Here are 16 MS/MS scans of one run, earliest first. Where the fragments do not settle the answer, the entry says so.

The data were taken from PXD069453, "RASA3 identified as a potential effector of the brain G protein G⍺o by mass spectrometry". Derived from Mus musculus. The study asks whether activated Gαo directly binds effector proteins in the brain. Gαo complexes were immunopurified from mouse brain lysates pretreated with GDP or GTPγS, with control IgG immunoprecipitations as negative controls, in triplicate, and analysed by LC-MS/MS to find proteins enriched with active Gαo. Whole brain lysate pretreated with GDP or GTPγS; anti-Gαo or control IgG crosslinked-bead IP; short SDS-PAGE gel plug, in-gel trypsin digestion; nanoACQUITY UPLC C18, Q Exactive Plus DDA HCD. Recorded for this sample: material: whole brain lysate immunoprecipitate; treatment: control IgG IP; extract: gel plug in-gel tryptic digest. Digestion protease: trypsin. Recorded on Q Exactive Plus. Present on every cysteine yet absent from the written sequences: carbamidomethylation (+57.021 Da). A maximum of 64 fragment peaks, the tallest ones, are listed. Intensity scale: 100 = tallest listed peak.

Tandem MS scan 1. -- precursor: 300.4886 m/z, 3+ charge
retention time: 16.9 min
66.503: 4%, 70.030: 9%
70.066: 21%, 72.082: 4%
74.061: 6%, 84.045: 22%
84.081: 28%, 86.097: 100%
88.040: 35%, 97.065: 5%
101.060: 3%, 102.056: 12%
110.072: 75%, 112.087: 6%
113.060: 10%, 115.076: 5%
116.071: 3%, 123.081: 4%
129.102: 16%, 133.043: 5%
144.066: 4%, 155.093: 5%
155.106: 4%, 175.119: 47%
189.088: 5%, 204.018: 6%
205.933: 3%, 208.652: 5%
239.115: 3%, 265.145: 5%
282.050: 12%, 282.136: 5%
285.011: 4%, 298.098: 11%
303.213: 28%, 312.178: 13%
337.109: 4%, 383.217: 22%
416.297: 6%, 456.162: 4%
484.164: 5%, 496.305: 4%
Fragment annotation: imm(E-H2O) (84.05) | imm(K-NH3) (84.08) | imm(L/I) (86.10) | imm(E) (102.06) | imm(H) (110.07) | imm(R-NH3) (112.09) | imm(C(cam)) (133.04) | y1 (175.12) | y3^2 (208.65) | b2 (298.10) | y2 (303.21) | b3-H2O (337.11) | y3 (416.30) | b4 (484.16)
Sequence: HCGELKR
Chance of being right: 75%

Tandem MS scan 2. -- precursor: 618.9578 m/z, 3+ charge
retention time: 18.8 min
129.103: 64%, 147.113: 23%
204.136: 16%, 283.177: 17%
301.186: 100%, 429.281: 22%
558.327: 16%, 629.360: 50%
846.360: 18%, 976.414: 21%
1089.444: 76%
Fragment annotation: y1-H2O (129.10) | y1 (147.11) | y2 (204.14) | y3-H2O (283.18) | y3 (301.19) | y4 (429.28) | y5 (558.33) | y6 (629.36) | b8 (846.36) | b10 (1089.44)
Sequence: TRGEEEGSENHAEKPGK
Chance of being right: 99%
Modified residues: none; Error: +0.6 ppm

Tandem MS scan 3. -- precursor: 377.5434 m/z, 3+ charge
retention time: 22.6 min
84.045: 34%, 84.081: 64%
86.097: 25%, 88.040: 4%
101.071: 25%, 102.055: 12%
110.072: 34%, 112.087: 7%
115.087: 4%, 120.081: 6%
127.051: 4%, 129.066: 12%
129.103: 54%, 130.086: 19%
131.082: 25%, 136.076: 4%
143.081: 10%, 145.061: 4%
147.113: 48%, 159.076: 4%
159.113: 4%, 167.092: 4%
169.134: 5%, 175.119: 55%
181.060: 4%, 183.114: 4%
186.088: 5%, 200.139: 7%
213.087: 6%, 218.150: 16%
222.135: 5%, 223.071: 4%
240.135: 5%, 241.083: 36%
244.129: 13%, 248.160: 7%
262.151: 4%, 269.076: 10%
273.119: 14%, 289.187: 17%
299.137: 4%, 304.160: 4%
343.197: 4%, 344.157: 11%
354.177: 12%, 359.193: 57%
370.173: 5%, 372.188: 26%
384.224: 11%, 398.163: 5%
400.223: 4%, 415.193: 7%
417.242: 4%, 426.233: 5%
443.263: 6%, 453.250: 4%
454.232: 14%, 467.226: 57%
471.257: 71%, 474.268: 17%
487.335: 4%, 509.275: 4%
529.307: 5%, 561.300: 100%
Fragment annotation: imm(Q-NH3) (84.05) | imm(K-NH3) (84.08) | a1 (88.04) | imm(Q) (101.07) | y1-H2O (129.10) | y1-NH3 (130.09) | y1 (147.11) | y2-H2O (200.14) | y2 (218.15) | b2 (244.13) | int. SGQ (273.12) | y3 (289.19) | int. VVSG (343.20) | int. SGQA (344.16) | b3-H2O (354.18) | b3 (372.19) | y4-NH3 (400.22) | y4 (417.24) | a4 (443.26) | b4-H2O (453.25) | b4-NH3 (454.23) | b4 (471.26) | y5 (474.27) | y6 (561.30)
Sequence: DKQVVSGQAAK
Chance of being right: 99%
Modified residues: none; Error: -0.7 ppm

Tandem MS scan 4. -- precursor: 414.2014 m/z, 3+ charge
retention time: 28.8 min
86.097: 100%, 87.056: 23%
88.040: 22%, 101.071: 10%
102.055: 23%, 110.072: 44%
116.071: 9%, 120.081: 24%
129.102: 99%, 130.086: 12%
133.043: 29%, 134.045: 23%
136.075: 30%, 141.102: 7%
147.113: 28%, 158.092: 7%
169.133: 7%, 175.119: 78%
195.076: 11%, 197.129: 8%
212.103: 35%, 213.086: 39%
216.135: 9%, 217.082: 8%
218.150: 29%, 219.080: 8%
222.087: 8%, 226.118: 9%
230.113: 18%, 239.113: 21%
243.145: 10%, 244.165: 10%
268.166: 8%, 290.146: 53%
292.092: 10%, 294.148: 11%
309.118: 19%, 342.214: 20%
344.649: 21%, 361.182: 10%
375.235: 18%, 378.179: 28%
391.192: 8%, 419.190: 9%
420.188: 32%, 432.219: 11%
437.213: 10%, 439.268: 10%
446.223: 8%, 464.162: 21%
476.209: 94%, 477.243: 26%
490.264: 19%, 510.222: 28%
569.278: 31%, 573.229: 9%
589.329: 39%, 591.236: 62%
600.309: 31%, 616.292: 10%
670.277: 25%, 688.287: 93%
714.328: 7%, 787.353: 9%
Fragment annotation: a1 (87.06) | imm(D) (88.04) | imm(E) (102.06) | y1-NH3 (158.09) | y1 (175.12) | b2-NH3 (195.08) | b2 (212.10) | y2 (290.15) | b3-NH3 (309.12) | int. NKV (342.21) | y6^2 (344.65) | y3 (419.19) | b4-NH3 (437.21) | int. PNKV (439.27) | y4 (476.21) | y5-H2O (573.23) | y5 (591.24) | y6-H2O (670.28) | y6 (688.29) | y7 (787.35)
Sequence: NPNKVPDGEDR
Chance of being right: 99%
Modified residues: none; Error: -1.6 ppm

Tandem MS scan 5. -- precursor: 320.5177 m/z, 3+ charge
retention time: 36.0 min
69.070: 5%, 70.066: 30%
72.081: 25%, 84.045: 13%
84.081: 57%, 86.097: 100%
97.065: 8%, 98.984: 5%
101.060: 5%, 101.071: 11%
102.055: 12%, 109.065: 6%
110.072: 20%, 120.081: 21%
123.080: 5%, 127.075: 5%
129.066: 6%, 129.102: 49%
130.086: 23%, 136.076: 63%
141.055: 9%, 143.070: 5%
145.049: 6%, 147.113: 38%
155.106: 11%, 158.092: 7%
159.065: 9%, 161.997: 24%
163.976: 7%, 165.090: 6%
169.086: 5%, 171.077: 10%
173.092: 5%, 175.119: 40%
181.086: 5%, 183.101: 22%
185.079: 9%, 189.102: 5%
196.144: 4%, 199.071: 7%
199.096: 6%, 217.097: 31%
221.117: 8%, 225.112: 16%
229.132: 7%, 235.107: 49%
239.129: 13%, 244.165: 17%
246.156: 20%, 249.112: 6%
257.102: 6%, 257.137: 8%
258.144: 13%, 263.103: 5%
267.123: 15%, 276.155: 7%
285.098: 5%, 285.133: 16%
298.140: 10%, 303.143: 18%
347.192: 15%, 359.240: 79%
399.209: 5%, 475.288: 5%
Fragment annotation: imm(E-H2O) (84.05) | imm(K-NH3) (84.08) | imm(L/I) (86.10) | imm(E) (102.06) | y1-H2O (129.10) | y1-NH3 (130.09) | y1 (147.11) | y3 (347.19)
Sequence: KLEEIEAK
Chance of being right: 70%
Also possible: KLEEIAEK (5%)

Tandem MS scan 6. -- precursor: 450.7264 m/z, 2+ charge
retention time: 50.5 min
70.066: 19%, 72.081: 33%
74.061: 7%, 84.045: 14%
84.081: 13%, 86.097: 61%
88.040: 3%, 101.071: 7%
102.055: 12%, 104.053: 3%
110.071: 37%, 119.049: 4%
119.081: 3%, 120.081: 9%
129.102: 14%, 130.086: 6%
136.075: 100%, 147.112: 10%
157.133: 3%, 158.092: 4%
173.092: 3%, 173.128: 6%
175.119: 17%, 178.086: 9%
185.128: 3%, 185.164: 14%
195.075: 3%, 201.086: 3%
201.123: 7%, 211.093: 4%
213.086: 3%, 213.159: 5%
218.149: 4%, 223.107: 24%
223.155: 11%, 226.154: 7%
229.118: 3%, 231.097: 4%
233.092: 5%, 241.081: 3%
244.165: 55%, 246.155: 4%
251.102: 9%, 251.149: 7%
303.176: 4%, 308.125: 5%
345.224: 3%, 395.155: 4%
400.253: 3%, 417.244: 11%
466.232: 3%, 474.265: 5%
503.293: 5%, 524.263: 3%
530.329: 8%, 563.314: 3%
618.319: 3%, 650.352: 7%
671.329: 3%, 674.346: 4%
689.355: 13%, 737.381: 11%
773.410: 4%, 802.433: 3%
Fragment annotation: imm(P) (70.07) | imm(V) (72.08) | imm(K-NH3) (84.08) | y1-H2O (129.10) | y1-NH3 (130.09) | imm(Y) (136.08) | y1 (147.11) | a2 (223.11) | y2-H2O (226.15) | b2-H2O (233.09) | y2 (244.17) | b2 (251.10) | int. SYG (308.13) | int. SSYG (395.16) | y4 (400.25) | y5 (563.31) | y6 (650.35) | y7 (737.38)
Sequence: YSSYGVPK
Chance of being right: 99%
Modified residues: none; Error: -0.7 ppm

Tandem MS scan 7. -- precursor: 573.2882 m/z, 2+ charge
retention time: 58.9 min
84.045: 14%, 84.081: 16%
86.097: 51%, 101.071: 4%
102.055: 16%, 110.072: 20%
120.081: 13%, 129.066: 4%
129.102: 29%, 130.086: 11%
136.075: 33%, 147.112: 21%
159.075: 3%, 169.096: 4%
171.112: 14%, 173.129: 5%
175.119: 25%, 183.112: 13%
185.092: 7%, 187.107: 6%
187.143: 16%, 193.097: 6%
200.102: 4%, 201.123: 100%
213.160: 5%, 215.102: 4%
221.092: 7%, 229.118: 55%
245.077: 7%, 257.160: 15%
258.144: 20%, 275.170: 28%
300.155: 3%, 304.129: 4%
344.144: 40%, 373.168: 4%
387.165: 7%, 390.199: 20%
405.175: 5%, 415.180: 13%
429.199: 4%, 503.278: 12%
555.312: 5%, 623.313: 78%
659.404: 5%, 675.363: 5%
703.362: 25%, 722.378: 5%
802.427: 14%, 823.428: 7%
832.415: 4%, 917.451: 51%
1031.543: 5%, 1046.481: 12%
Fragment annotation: imm(E-H2O) (84.05) | imm(K-NH3) (84.08) | imm(L/I) (86.10) | imm(Q) (101.07) | imm(E) (102.06) | y1-H2O (129.10) | y1-NH3 (130.09) | y1 (147.11) | int. DV-CO (187.11) | a2 (201.12) | int. DV (215.10) | b2 (229.12) | int. ED (245.08) | y2-H2O (257.16) | y2-NH3 (258.14) | y2 (275.17) | int. VEA (300.16) | b3 (344.14) | y3-NH3 (373.17) | y3 (390.20) | int. DVEA (415.18) | int. EALD (429.20) | y4 (503.28) | y6 (703.36) | y7 (802.43) | y8 (917.45) | y9 (1046.48)
Sequence: VEDVEALDQK
Chance of being right: 99%
Modified residues: none; Error: +0.6 ppm

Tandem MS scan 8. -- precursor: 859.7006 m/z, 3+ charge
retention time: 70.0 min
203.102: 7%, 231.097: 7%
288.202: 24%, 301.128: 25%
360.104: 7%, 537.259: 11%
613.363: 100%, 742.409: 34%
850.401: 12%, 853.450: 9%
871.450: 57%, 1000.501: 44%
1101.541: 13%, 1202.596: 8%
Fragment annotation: int. TT (203.10) | int. TE (231.10) | y2 (288.20) | b2 (301.13) | int. DED (360.10) | b4 (537.26) | y5 (613.36) | y6 (742.41) | y7-H2O (853.45) | y7 (871.45) | y8 (1000.50) | y9 (1101.54) | y10 (1202.60)
Sequence: YHHVNSYDEDDTTEEEPVEIR
Chance of being right: 90%
Modified residues: none; Error: -5.4 ppm

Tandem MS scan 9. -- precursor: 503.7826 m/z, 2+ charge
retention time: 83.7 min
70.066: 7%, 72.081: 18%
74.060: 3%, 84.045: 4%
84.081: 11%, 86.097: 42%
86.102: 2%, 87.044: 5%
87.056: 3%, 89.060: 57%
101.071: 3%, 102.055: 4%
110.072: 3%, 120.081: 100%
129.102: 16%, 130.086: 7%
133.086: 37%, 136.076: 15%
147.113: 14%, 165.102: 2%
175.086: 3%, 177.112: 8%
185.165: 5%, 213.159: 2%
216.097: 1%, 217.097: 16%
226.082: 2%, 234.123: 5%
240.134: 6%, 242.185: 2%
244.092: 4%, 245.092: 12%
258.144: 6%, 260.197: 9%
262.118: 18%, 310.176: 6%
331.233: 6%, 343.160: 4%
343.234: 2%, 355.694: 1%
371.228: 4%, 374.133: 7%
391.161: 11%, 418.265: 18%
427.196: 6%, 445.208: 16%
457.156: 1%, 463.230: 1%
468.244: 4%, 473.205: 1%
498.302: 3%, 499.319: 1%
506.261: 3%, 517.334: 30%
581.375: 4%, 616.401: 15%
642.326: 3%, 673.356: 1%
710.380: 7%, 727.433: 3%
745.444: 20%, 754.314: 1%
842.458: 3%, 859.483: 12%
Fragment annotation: imm(V) (72.08) | imm(E-H2O) (84.05) | imm(K-NH3) (84.08) | imm(L/I) (86.10) | imm(N) (87.06) | imm(E) (102.06) | imm(F) (120.08) | y1-H2O (129.10) | y1-NH3 (130.09) | y1 (147.11) | int. NE-CO (216.10) | int. NE-H2O (226.08) | a2 (234.12) | int. VSA-H2O (240.13) | y2-H2O (242.19) | int. NE (244.09) | b2-NH3 (245.09) | int. VSA (258.14) | y2 (260.20) | b2 (262.12) | y3 (331.23) | int. NEV (343.16) | int. VSAL (371.23) | b3-NH3 (374.13) | b3 (391.16) | y4 (418.27) | b4-NH3 (473.21) | y5-H2O (499.32) | y5 (517.33) | y6 (616.40) | y7-H2O (727.43) | y7 (745.44) | y8-NH3 (842.46) | y8 (859.48)
Sequence: FNEVVSALK
Chance of being right: 99%
Modified residues: none; Error: +1.1 ppm

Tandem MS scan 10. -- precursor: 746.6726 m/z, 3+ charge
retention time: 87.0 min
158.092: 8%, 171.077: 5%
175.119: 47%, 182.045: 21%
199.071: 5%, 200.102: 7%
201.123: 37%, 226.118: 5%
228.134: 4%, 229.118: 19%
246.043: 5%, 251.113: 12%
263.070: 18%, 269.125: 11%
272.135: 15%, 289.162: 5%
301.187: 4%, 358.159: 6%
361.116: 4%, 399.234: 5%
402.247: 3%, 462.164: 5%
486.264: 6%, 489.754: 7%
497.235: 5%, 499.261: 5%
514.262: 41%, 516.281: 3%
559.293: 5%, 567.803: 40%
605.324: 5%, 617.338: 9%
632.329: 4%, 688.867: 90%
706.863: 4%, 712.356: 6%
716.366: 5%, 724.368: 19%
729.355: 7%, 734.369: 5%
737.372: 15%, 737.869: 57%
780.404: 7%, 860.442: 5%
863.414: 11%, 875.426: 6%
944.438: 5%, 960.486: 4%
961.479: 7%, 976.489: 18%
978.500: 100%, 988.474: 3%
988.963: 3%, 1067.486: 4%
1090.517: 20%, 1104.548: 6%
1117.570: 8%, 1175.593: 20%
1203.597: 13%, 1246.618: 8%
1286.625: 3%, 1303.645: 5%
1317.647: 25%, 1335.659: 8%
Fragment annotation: b2-CH4SO (199.07) | b2 (263.07) | b4 (462.16) | y5 (605.32) | y6-H2O (716.37) | y6 (734.37) | y7 (863.41) | y16-NH3^2 (944.44) | y8 (976.49) | y17^2 (988.47) | y9 (1104.55) | y10 (1175.59) | y11-NH3 (1286.63) | y11 (1303.65)
Sequence: DM(ox)AQMNDLQAQIEESNKEK
Chance of being right: 90%
Modified residues: oxidation on M2; Error: +0.9 ppm

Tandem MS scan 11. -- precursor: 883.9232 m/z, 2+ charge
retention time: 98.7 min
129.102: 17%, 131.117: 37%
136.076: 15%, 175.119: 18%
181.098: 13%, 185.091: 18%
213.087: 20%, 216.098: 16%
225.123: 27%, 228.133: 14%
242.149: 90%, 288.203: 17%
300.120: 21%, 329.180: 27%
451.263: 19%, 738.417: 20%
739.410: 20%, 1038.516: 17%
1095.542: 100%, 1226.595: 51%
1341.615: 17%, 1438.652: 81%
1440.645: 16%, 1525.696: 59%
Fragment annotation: imm(Y) (136.08) | y1 (175.12) | int. SP (185.09) | int. PD (213.09) | int. QS (216.10) | b2-NH3 (225.12) | b2 (242.15) | y2 (288.20) | int. SPD (300.12) | b3 (329.18) | y3 (451.26) | y6 (738.42) | y9 (1038.52) | y10 (1095.54) | y11 (1226.60) | y12 (1341.62) | y13 (1438.65) | y14 (1525.70)
Sequence: LQSPDMGGNESSIYLR
Chance of being right: 99%
Modified residues: none; Error: +0.8 ppm

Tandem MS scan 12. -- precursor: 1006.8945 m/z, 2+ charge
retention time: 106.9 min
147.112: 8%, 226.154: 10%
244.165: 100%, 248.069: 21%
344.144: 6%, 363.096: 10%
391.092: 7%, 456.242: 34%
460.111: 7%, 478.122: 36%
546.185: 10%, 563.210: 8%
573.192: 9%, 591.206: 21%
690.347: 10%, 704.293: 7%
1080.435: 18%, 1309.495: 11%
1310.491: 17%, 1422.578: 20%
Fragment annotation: y1 (147.11) | y2-H2O (226.15) | y2 (244.17) | b2 (248.07) | int. DDL (344.14) | b3 (363.10) | int. CDD (391.09) | y4 (456.24) | b4-H2O (460.11) | b4 (478.12) | a5 (563.21) | b5-H2O (573.19) | b5 (591.21) | y6 (690.35) | b6 (704.29) | y9 (1080.44) | y11 (1309.50) | y11 M+1 (1310.49) | y12 (1422.58)
Sequence: SCDDLLNDDCDSFPDPK
Chance of being right: 99%
Modified residues: only the fixed ones; Error: -1.5 ppm

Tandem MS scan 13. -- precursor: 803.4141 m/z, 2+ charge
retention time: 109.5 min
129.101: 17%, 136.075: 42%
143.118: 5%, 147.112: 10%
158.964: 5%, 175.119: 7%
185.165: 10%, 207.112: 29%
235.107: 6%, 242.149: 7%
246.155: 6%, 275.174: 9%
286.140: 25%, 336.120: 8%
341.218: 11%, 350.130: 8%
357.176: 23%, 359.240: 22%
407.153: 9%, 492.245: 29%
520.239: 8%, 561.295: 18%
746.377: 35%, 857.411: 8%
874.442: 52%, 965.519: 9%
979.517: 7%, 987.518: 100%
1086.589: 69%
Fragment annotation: imm(Y) (136.08) | y1 (175.12) | a2 (207.11) | b2 (235.11) | int. IQ (242.15) | y2 (246.16) | int. DGL (286.14) | int. YDG (336.12) | int. VIQ (341.22) | b3 (350.13) | y3 (359.24) | b4 (407.15) | a5 (492.25) | b5 (520.24) | y5 (561.30) | y7 (746.38) | y8-NH3 (857.41) | y8 (874.44) | y9 (987.52) | y10 (1086.59)
Sequence: AYDGLVIQNASDIAR
Chance of being right: 99%
Modified residues: none; Error: -1.4 ppm

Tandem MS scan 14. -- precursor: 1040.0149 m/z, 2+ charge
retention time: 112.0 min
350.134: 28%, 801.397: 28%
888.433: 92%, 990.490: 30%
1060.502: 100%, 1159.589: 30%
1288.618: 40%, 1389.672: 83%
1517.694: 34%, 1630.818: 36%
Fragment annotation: b3 (350.13) | y7 (801.40) | y8 (888.43) | y10 (1060.50) | y11 (1159.59) | y12 (1288.62) | y13 (1389.67) | y15 (1630.82)
Sequence: EGYVLQTEVATSPSGAWQR
Chance of being right: 90%
Modified residues: none; Error: +4.0 ppm

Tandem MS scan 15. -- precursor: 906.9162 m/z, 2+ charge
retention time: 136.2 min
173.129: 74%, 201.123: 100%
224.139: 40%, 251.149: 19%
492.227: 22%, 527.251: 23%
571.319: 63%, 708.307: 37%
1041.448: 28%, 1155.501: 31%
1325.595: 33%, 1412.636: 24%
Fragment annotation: a2 (173.13) | b2 (201.12) | y4 (492.23) | b6-H2O (527.25) | y6 (708.31) | y8 (1041.45) | y9 (1155.50) | y11 (1325.60) | y12 (1412.64)
Sequence: SLAESGLNWFSESEEK
Chance of being right: 90%
Modified residues: none; Error: -1.9 ppm

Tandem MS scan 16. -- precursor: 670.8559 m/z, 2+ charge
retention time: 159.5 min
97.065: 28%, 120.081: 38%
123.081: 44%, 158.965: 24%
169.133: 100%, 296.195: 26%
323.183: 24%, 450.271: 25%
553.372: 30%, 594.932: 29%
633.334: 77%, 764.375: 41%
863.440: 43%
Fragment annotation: imm(F) (120.08) | int. PVV (296.20) | y5 (633.33) | y6 (764.38) | y7 (863.44)
Sequence: (pyro)-QGLPVVMPVFDR
Chance of being right: 90%
Modified residues: cyclisation to pyroglutamate on the N-terminus; Error: +1.0 ppm